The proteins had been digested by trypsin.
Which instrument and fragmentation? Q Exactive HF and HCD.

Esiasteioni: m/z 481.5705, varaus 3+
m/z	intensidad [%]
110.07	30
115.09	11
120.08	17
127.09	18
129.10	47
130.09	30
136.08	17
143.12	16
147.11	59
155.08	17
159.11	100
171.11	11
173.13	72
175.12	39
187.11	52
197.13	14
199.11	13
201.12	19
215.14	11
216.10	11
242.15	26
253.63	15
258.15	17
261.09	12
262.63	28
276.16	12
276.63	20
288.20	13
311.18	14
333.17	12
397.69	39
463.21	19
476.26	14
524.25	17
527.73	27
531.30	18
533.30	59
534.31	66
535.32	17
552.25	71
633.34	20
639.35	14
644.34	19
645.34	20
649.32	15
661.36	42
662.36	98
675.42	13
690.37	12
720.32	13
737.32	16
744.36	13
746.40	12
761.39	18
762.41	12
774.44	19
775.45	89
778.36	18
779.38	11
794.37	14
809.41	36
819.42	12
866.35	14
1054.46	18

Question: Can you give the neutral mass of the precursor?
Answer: 1441.690 Da, from (m/z − 1.00728) × 3.

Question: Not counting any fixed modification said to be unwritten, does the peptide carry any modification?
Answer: No modification to report.

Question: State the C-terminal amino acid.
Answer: Residue: lysine (K).

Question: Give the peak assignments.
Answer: y1 +K = 147.11, y2 +E = 276.16, y5 +MEL = 649.32, y6 +E = 778.36, b4 = 552.25, b4 2+ = 276.63, b5 2+ +L = 333.17, b6 +E = 794.37, b6 2+ = 397.69, b7 2+ +M = 463.21, b8 +E = 1054.46, b8 2+ = 527.73, y1-H2O = 129.10, y1-NH3 = 130.09, y2-H2O = 258.15, immonium H = 110.07

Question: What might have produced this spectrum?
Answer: EREHLEMELEK
P(correct): 98%

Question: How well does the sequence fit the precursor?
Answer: Error in ppm: +1.8 (calculated m/z 481.5697).

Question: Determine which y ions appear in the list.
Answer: y1, y2, y5 and y6.